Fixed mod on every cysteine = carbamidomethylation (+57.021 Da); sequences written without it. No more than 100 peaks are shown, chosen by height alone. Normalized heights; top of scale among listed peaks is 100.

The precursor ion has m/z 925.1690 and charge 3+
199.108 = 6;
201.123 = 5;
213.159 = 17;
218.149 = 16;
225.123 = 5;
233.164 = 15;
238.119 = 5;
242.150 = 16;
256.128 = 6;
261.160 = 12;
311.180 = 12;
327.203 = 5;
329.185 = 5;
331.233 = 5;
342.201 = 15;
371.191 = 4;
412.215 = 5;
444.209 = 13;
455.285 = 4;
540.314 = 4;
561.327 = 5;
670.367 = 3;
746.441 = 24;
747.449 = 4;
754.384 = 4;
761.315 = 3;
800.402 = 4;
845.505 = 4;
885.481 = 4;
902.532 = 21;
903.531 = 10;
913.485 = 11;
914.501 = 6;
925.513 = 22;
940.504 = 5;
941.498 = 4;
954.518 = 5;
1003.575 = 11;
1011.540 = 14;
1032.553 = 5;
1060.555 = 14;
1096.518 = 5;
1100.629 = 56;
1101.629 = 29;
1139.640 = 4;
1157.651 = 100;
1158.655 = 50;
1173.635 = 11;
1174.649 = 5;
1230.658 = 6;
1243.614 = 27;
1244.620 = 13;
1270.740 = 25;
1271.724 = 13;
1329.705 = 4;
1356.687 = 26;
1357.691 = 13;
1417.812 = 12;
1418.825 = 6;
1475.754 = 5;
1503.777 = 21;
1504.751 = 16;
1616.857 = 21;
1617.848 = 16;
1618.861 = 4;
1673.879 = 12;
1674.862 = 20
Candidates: {"AGISDPGRPTGSFLFLGPTGVGKTELAK": 0.99}
Mods: none | Formula: C125H201N33O38 | Precursor mass error: +1.5 ppm | Precursor neutral mass: 2772.485 Da | Stretches of unproven order: A1-I3, P6-R8, P9-S12, G22-K23, T24-E25, A27-K28
Peak identities:
199.11	int. PT
201.12	y2-NH3
218.15	y2
233.16	int. FL-CO
238.12	int. PTG-H2O
242.15	b3
256.13	int. PTG
261.16	int. FL
311.18	int. PGR
329.19	b4
331.23	y3
444.21	b5
540.31	int. PTGVGK
561.33	y5
746.44	y7
747.45	y7 iso1
754.38	b8
800.40	b16-NH3^2
845.51	y8
902.53	y9
903.53	y9 iso1
1003.58	y10
1096.52	b12
1100.63	y11
1101.63	y11 iso1
1139.64	y12-H2O
1157.65	y12
1158.66	y12 iso1
1243.61	b13
1244.62	b13 iso1
1270.74	y13
1356.69	b14
1357.69	b14 iso1
1417.81	y14
1418.83	y14 iso1
1503.78	b15
1616.86	b16
1617.85	b16 iso1
1618.86	b16 iso2
1673.88	b17

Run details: The analysed material came from Microbacterium sp. The sample: strain: HG3. Proteolysis was carried out with trypsin. The measurements were made on Q Exactive HF.